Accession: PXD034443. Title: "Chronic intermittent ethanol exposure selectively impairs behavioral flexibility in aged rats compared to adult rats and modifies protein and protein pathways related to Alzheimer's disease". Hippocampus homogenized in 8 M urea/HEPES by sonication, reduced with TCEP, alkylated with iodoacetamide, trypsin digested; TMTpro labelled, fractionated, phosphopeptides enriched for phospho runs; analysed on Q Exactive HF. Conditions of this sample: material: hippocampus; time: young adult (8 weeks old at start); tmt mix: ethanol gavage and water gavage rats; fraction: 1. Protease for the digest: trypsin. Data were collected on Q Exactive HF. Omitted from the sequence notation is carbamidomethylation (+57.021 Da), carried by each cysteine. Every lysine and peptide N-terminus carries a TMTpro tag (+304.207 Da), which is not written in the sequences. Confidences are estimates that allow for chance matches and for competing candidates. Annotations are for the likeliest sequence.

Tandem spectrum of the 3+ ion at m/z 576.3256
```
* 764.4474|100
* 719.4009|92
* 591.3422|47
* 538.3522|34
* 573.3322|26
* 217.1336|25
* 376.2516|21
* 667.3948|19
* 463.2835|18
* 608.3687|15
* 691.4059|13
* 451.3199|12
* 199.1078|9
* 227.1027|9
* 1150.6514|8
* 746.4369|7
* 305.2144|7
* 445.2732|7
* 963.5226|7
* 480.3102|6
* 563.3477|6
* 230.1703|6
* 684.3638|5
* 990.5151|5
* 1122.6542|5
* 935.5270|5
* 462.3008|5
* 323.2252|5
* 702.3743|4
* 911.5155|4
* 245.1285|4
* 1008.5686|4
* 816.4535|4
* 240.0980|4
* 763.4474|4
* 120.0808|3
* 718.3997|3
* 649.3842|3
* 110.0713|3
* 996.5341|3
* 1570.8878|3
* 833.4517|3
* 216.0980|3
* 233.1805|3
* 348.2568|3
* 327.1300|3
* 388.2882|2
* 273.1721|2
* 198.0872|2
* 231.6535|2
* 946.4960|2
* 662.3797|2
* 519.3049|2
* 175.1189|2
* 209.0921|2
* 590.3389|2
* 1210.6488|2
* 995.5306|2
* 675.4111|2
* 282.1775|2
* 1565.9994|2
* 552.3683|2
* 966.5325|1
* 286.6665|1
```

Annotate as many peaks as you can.
451.3199: y1 +K
538.3522: y2 +S
667.3948: y3 +E
764.4474: y4 +P
911.5155: y5 +F
1008.5686: y6 +P
376.2516: b1 +A
463.2835: b2 +S
591.3422: b3 +Q
719.4009: b4 +Q
816.4535: b5 +P
963.5226: b6 +F
649.3842: y3-H2O
746.4369: y4-H2O
445.2732: b2-H2O
573.3322: b3-H2O
702.3743: b4-NH3
946.4960: b6-NH3
348.2568: a1
563.3477: a3
691.4059: a4
935.5270: a6
198.0872: int. SQ-H2O
199.1078: int. PE-CO
209.0921: int. PE-H2O
216.0980: int. SQ
217.1336: int. PF-CO
227.1027: int. PE
245.1285: int. PF
120.0808: immonium F
305.2144: tag ion

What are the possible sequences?
ASQQPFPESK
Certainty: near certain

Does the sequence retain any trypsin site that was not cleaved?
Zero missed sites.